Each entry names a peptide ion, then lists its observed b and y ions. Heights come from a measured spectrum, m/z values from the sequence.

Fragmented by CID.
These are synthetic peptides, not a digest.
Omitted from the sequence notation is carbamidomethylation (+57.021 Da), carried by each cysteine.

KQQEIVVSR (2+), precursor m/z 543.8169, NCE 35
175.119 | 7 (y1); 257.161 | 11 (b2); 262.151 | 18 (y2); 287.190 | 1 (y5++); 314.177 | 1 (b5++); 361.219 | 33 (y3); 363.711 | 1 (b6++); 385.219 | 5 (b3);
413.245 | 2 (b7++); 415.740 | 1 (y7++); 456.761 | 2 (b8++); 460.288 | 56 (y4); 479.769 | 19 (y8++); 514.262 | 7 (b4); 573.372 | 37 (y5); 627.346 | 6 (b5);
702.414 | 36 (y6); 726.414 | 7 (b6); 825.483 | 7 (b7); 830.473 | 100 (y7); 912.515 | 4 (b8); 958.532 | 75 (y8)

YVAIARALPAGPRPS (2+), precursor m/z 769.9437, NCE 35
263.139 | 9 (b2); 334.176 | 12 (b3); 341.188 | 1 (y7++); 359.204 | 1 (y3); 373.221 | 1 (b7++); 433.248 | 1 (y9++); 447.260 | 3 (b4); 456.257 | 5 (y4);
478.290 | 1 (b9++); 511.299 | 2 (y10++); 513.278 | 8 (y5); 518.297 | 4 (b5); 542.319 | 1 (b11++); 546.817 | 3 (y11++); 584.315 | 4 (y6); 603.359 | 6 (y12++);
668.896 | 100 (b13++); 674.398 | 18 (b6); 681.368 | 61 (y7); 688.412 | 3 (y14++); 717.422 | 24 (b14++); 745.436 | 9 (b7); 794.452 | 17 (y8); 858.520 | 49 (b8);
865.489 | 38 (y9); 955.572 | 2 (b9); 1021.590 | 2 (y10); 1026.609 | 16 (b10); 1083.631 | 19 (b11); 1092.627 | 2 (y11); 1180.684 | 1 (b12); 1205.711 | 1 (y12);
1276.748 | 1 (y13); 1336.785 | 1 (b13); 1433.838 | 1 (b14)

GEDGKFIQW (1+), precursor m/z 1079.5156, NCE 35
302.098 | 1 (b3); 333.156 | 1 (y2); 359.120 | 2 (b4); 446.240 | 4 (y3); 487.215 | 22 (b5); 593.308 | 2 (y4); 634.283 | 40 (b6); 721.403 | 4 (y5);
747.367 | 100 (b7); 778.425 | 26 (y6); 875.426 | 85 (b8); 893.452 | 21 (y7); 1022.494 | 1 (y8)

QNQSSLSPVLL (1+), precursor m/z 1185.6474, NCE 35
344.254 | 1 (y3); 371.167 | 1 (b3); 441.307 | 57 (y4); 458.199 | 7 (b4); 528.339 | 45 (y5); 545.231 | 5 (b5); 641.423 | 19 (y6); 658.315 | 17 (b6);
728.455 | 82 (y7); 745.348 | 58 (b7); 815.487 | 5 (y8); 842.400 | 3 (b8); 941.469 | 44 (b9); 943.546 | 19 (y9); 1054.553 | 100 (b10)

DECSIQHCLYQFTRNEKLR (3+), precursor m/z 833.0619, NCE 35
245.077 | 2 (b2); 273.174 | 1 (y4++); 288.203 | 1 (y2); 330.195 | 1 (y5++); 405.107 | 5 (b3); 408.246 | 1 (y6++); 416.298 | 7 (y3); 435.674 | 1 (b7++);
492.139 | 4 (b4); 532.304 | 5 (y8++); 545.341 | 2 (y4); 572.232 | 1 (b9++); 596.333 | 5 (y9++); 605.224 | 2 (b5); 653.763 | 2 (b10++); 659.383 | 4 (y5);
677.865 | 12 (y10++); 717.792 | 4 (b11++); 733.282 | 4 (b6); 734.407 | 14 (y11++); 791.327 | 5 (b12++); 814.422 | 48 (y12++); 815.485 | 21 (y6); 841.851 | 1 (b13++);
870.341 | 5 (b7); 882.952 | 88 (y13++); 916.532 | 2 (y7); 946.981 | 100 (y14++); 976.923 | 3 (b15++); 1003.523 | 31 (y15++); 1030.372 | 3 (b8); 1041.444 | 9 (b16++);
1047.039 | 47 (y16++); 1063.601 | 5 (y8); 1105.491 | 2 (b17++); 1127.054 | 15 (y17++); 1143.456 | 3 (b9); 1162.033 | 4 (b18++); 1191.576 | 1 (y18++); 1191.659 | 1 (y9);
1306.519 | 1 (b10); 1354.723 | 1 (y10); 1434.578 | 1 (b11); 1467.807 | 1 (y11); 1581.646 | 1 (b12); 1682.694 | 1 (b13); 1892.955 | 1 (y14)

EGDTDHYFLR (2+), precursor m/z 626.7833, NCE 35
175.119 | 1 (y1); 187.071 | 1 (b2); 288.203 | 17 (y2); 302.098 | 3 (b3); 328.120 | 1 (b6++); 368.200 | 48 (y5++); 403.146 | 3 (b4); 409.651 | 1 (b7++);
425.714 | 6 (y6++); 435.271 | 60 (y3); 476.238 | 100 (y7++); 483.185 | 4 (b8++); 518.173 | 12 (b5); 533.751 | 40 (y8++); 539.727 | 2 (b9++); 562.262 | 58 (y9++);
598.335 | 85 (y4); 655.232 | 21 (b6); 735.394 | 72 (y5); 818.295 | 20 (b7); 850.421 | 31 (y6); 951.468 | 19 (y7); 965.364 | 13 (b8); 1066.495 | 5 (y8);
1078.448 | 17 (b9); 1123.517 | 6 (y9)

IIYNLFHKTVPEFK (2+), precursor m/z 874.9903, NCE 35
294.181 | 24 (y2); 390.239 | 2 (b3); 423.224 | 2 (y3); 451.250 | 1 (b7++); 493.277 | 3 (y8++); 504.282 | 8 (b4); 515.298 | 1 (b8++); 520.277 | 100 (y4);
565.821 | 1 (b9++); 566.811 | 1 (y9++); 615.356 | 3 (b10++); 617.366 | 9 (b5); 619.345 | 12 (y5); 623.353 | 4 (y10++); 663.882 | 1 (b11++); 680.375 | 13 (y11++);
720.393 | 27 (y6); 728.403 | 8 (b12++); 761.906 | 48 (y12++); 764.434 | 7 (b6); 801.938 | 17 (b13++); 818.448 | 9 (y13++); 848.488 | 29 (y7); 901.493 | 17 (b7);
985.547 | 41 (y8); 1029.588 | 29 (b8); 1130.636 | 10 (b9); 1132.615 | 38 (y9); 1229.704 | 90 (b10); 1245.699 | 7 (y10); 1326.757 | 3 (b11); 1359.742 | 6 (y11);
1455.799 | 25 (b12); 1522.805 | 6 (y12); 1602.868 | 2 (b13); 1635.889 | 1 (y13)

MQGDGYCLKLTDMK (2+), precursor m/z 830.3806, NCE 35
260.106 | 12 (b2); 278.153 | 38 (y2); 317.128 | 4 (b3); 393.180 | 6 (y3); 432.155 | 17 (b4); 489.176 | 3 (b5); 494.228 | 19 (y4); 527.228 | 3 (b9++);
583.770 | 1 (b10++); 586.296 | 11 (y9++); 607.312 | 40 (y5); 614.807 | 18 (y10++); 634.294 | 6 (b11++); 652.240 | 8 (b6); 672.320 | 11 (y11++); 691.808 | 11 (b12++);
700.831 | 32 (y12++); 735.407 | 29 (y6); 757.328 | 24 (b13++); 764.860 | 24 (y13++); 848.491 | 15 (y7); 925.354 | 11 (b8); 1008.522 | 30 (y8); 1053.449 | 12 (b9);
1166.533 | 19 (b10); 1171.585 | 8 (y9); 1228.606 | 52 (y10); 1267.581 | 8 (b11); 1343.633 | 4 (y11); 1382.608 | 100 (b12); 1400.655 | 44 (y12); 1513.648 | 9 (b13)

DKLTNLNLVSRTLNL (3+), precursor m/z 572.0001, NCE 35
179.110 | 1 (b3++); 244.129 | 6 (b2); 246.145 | 15 (y2); 343.198 | 7 (b6++); 352.208 | 1 (y6++); 357.213 | 6 (b3); 359.229 | 8 (y3); 400.219 | 10 (b7++);
401.743 | 9 (y7++); 456.761 | 26 (b8++); 458.261 | 37 (b4); 458.285 | 37 (y8++); 460.277 | 7 (y4); 506.295 | 63 (b9++); 515.306 | 28 (y9++); 549.811 | 34 (b10++);
616.378 | 12 (y5); 627.862 | 6 (b11++); 628.870 | 7 (y11++); 678.386 | 23 (b12++); 679.394 | 19 (y12++); 685.388 | 18 (b6); 703.410 | 50 (y6); 734.928 | 100 (b13++);
735.936 | 21 (y13++); 799.431 | 15 (b7); 799.983 | 15 (y14++); 802.478 | 28 (y7); 912.515 | 21 (b8); 915.562 | 12 (y8); 1011.583 | 22 (b9); 1029.605 | 3 (y9);
1098.615 | 1 (b10)

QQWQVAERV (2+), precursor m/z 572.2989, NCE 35
237.637 | 1 (y4++); 257.124 | 7 (b2); 274.187 | 20 (y2); 287.171 | 1 (y5++); 351.201 | 1 (y6++); 403.230 | 24 (y3); 443.204 | 7 (b3); 444.240 | 16 (y7++);
474.267 | 100 (y4); 508.270 | 7 (y8++); 513.759 | 18 (b8++); 573.336 | 1 (y5); 670.331 | 3 (b5); 701.394 | 18 (y6); 741.368 | 2 (b6); 870.410 | 2 (b7);
887.473 | 21 (y7); 1015.532 | 1 (y8); 1026.512 | 1 (b8)

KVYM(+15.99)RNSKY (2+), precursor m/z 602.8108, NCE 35
182.081 | 3 (y1); 228.171 | 4 (b2); 256.129 | 1 (y4++); 310.176 | 7 (y2); 347.689 | 1 (b5++); 391.234 | 3 (b3); 397.208 | 1 (y3); 404.710 | 1 (b6++);
407.697 | 2 (y6++); 448.226 | 14 (b7++); 489.229 | 10 (y7++); 512.274 | 100 (b8++); 538.763 | 7 (y8++); 667.352 | 1 (y5); 694.370 | 3 (b5); 808.413 | 2 (b6);
895.445 | 3 (b7); 977.451 | 3 (y7); 1023.540 | 3 (b8); 1076.519 | 1 (y8)